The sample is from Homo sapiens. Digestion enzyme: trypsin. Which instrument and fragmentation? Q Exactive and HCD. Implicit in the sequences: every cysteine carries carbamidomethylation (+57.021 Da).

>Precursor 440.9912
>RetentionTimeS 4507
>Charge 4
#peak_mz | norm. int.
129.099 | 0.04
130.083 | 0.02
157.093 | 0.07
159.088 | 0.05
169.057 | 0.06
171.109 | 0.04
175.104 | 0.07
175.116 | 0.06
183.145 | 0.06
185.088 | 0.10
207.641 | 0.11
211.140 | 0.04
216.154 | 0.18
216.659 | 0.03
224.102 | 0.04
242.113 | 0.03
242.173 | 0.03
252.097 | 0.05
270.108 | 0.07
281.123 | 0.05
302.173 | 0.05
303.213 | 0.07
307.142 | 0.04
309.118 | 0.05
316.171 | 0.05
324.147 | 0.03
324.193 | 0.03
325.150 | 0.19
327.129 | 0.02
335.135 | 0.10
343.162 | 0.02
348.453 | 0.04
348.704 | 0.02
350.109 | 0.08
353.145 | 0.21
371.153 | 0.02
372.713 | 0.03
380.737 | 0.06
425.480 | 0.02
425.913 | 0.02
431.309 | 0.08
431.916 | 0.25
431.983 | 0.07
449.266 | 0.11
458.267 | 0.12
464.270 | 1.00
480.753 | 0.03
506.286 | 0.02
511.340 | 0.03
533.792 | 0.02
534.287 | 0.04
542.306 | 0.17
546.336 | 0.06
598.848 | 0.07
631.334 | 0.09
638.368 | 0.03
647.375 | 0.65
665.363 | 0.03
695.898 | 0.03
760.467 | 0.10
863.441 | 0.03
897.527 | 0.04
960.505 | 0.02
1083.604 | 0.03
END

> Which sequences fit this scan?
[-17.0265]-QGTTPPIWHLTDKKR
Assignment confidence: high
Next best: n/a

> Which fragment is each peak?
y11+++ at 464.27, y5 at 647.38, y10+++ at 431.92, b4-H2O at 353.15, y8++ at 542.31, y7++ at 449.27, y6 at 760.47, internal PPIWH at 631.33, y3 at 431.31, y9++ at 598.85, y2 at 303.21, b3 at 270.11, y4 at 546.34, y6++ at 380.74, y1 at 175.12, b3-H2O at 252.10, y7 at 897.53, a3 at 242.11, internal WH at 324.15, y11++ at 695.90, y5++ at 324.19, y8 at 1083.60, y10-H2O++ at 638.37, a4 at 343.16, y8-NH3++ at 533.79, b4 at 371.15